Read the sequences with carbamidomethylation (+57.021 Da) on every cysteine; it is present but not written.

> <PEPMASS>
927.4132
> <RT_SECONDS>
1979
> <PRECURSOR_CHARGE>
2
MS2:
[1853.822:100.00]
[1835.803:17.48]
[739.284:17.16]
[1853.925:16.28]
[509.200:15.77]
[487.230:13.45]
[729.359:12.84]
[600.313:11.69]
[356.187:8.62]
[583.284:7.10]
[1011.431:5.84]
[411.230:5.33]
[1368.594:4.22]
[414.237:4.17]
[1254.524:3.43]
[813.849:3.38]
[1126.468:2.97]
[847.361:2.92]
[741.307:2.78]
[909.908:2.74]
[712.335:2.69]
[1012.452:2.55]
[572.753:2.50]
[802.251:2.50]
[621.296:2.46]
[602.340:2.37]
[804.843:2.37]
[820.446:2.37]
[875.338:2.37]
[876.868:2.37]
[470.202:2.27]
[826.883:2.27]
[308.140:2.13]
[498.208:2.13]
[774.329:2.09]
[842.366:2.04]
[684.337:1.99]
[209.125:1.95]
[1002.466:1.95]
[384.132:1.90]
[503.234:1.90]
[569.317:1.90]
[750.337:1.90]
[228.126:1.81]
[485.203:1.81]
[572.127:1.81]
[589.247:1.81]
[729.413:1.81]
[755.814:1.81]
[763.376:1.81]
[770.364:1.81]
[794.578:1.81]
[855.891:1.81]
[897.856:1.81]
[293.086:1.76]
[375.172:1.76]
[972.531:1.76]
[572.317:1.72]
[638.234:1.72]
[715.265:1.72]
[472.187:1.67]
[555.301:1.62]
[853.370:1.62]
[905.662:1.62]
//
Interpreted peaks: [(509.200, "y4"), (638.234, "y5"), (739.284, "y6"), (1254.524, "y11"), (813.849, "y14 2+"), (356.187, "b3"), (487.230, "b4"), (600.313, "b5"), (729.359, "b6"), (1002.466, "b9"), (741.307, "y13-NH3 2+"), (804.843, "y14-H2O 2+"), (470.202, "b4-NH3"), (583.284, "b5-NH3"), (712.335, "b6-NH3"), (572.317, "a5"), (1853.822, "precursor")]
Potential peptides: {"LNQMIEDGTITEDSCK": "confident"}
PTMs: only the fixed ones | Formula: C74H124N20O31S2 | Calculated monoisotopic mass: 1852.8183 Da | Mass error: -3.5 ppm | Intensity explained: 60% | Cleavages seen: 9 of 15 | Measured neutral mass: 1852.812 Da | Order not shown by the fragments: L1-N2, D7-T9, D13-K16

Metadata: The protease used was trypsin.